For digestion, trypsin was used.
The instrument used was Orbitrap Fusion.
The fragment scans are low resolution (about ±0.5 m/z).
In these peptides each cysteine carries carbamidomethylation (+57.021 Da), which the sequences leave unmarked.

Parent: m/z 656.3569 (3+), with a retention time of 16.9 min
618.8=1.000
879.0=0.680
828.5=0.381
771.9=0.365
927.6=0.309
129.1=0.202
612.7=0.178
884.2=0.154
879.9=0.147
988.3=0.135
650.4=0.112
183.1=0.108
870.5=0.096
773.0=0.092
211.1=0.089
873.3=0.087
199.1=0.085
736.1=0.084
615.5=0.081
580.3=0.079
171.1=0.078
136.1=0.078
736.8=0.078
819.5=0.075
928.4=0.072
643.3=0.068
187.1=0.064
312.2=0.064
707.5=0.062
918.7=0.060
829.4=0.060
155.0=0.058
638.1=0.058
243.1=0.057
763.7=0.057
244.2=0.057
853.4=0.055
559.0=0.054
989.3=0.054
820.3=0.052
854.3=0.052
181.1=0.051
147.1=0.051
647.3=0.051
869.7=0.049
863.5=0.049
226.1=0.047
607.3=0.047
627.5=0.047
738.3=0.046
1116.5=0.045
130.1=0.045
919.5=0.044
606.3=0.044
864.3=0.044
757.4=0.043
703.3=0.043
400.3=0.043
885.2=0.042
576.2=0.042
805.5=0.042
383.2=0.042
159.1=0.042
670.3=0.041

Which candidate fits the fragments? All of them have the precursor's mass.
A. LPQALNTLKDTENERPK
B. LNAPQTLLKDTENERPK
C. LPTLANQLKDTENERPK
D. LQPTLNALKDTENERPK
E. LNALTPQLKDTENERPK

C
How many b and y ions does each candidate match? 14 for A, 13 for B, 17 for C, 15 for D and 13 for E.

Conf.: 0.99
Fragment ions: y1-H2O = 129.1, y1 = 147.1, a2 = 183.1, b2 = 211.1, y2-H2O = 226.1, b3 = 312.2, y3-NH3 = 383.2, y3 = 400.3, y16-H2O+++ = 612.7, y10++ = 615.5, y16+++ = 618.8, y5 = 643.3, prec-H2O+++ = 650.4, y12++ = 736.1, b7 = 738.3, y13++ = 771.9, y14++ = 828.5, y7 = 873.3, y15++ = 879.0, y16++ = 927.6, y8 = 988.3, y8 isotope = 989.3, y9 = 1116.5